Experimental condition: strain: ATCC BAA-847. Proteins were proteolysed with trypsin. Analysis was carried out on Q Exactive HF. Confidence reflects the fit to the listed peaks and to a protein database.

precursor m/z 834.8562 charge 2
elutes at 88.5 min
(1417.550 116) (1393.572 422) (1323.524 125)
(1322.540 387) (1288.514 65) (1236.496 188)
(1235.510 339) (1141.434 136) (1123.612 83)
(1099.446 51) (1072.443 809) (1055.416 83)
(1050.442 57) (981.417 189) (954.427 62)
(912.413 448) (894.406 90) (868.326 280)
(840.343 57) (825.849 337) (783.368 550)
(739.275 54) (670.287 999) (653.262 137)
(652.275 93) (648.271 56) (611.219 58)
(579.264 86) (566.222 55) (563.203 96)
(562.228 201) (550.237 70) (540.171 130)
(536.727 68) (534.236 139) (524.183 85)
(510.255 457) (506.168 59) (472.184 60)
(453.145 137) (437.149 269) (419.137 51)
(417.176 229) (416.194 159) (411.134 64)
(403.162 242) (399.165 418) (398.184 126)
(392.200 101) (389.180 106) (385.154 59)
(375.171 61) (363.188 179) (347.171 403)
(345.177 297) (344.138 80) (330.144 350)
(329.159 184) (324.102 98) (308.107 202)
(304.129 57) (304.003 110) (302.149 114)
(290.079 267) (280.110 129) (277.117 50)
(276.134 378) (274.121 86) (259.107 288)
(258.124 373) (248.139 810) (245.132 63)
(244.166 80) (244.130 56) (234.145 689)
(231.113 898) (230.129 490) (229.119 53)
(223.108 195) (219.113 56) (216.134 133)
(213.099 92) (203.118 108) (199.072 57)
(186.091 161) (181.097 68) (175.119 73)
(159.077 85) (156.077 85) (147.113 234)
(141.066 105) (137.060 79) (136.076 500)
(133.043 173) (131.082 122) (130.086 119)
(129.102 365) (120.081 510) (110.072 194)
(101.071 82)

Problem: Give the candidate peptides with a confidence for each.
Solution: QFASYC(cam)EIC(cam)FESK
Certainty: confident
Alternative assignments: none

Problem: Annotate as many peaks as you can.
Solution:
147.113 y1
234.145 y2
363.188 y3
510.255 y4
670.287 y5
783.368 y6
912.413 y7
1072.443 y8
536.727 y8 2+
1235.510 y9
1322.540 y10
1393.572 y11
276.134 b2
347.171 b3
129.102 y1-H2O
130.086 y1-NH3
216.134 y2-H2O
345.177 y3-H2O
652.275 y5-H2O
653.262 y5-NH3
894.406 y7-H2O
1055.416 y8-NH3
258.124 b2-H2O
259.107 b2-NH3
329.159 b3-H2O
330.144 b3-NH3
416.194 b4-H2O
417.176 b4-NH3
868.326 b7-H2O
981.417 b8-H2O
1141.434 b9-H2O
1288.514 b10-H2O
1417.550 b11-H2O
101.071 a1
248.139 a2
825.849 precursor-H2O 2+
131.082 internal AS-CO
141.066 internal AS-H2O
159.077 internal AS
219.113 internal FA
274.121 internal IC(cam)
277.117 internal FE
280.110 internal C(cam)F-CO
290.079 internal C(cam)E
308.107 internal C(cam)F
324.102 internal YC(cam)
385.154 internal C(cam)EI-H2O
403.162 internal C(cam)EI
411.134 internal SYC(cam)
419.137 internal C(cam)FE-H2O
437.149 internal C(cam)FE
453.145 internal YC(cam)E
524.183 internal C(cam)FES
550.237 internal EIC(cam)F
120.081 imm(F)
133.043 imm(C(cam))
136.076 imm(Y)